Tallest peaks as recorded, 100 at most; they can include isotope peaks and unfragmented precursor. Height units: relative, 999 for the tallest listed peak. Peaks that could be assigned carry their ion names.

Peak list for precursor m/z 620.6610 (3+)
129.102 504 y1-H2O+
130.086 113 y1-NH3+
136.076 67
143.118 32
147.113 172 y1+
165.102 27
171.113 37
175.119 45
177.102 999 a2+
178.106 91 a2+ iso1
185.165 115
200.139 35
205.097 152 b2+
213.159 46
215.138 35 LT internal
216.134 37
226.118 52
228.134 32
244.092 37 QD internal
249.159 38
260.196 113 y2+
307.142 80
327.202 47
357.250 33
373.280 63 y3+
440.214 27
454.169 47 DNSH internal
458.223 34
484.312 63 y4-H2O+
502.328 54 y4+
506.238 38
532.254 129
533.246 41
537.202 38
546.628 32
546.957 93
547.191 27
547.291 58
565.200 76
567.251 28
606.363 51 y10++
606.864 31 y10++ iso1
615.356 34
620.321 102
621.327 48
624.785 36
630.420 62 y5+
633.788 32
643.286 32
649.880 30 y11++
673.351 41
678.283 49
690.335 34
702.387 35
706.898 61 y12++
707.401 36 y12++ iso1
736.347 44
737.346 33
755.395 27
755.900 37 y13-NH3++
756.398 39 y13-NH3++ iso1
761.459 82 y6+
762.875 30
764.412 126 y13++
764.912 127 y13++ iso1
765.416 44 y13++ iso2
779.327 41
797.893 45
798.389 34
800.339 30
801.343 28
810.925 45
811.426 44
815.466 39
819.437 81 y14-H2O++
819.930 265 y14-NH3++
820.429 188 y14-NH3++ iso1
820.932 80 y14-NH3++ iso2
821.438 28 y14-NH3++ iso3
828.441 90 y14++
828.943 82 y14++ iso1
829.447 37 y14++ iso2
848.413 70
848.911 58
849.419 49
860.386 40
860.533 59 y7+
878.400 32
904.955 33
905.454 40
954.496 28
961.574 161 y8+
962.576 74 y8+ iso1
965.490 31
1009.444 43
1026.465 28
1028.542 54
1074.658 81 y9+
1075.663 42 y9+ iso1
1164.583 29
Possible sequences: {"GFQDNSHLTVMKELLK": "very strong"}
Formula: C82H134N22O25S | Theoretical neutral mass: 1858.9611 Da | Precursor error: +0.0 ppm | Share of listed intensity explained: 62% | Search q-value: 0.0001 | Measured neutral mass: 1858.961 Da | Stretches of unproven order: G1-F2

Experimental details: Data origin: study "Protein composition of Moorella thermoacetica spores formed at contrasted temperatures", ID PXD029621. The sample comes from Moorella thermoacetica ATCC 39073. Experimental condition: strain: ATCC 39073; material: spores; treatment: sporulation at 55 °C; medium: meat liver agar; extract: total spore protein extract. The protease here was trypsin. Instrument: Exactive Plus; fragmentation: HCD.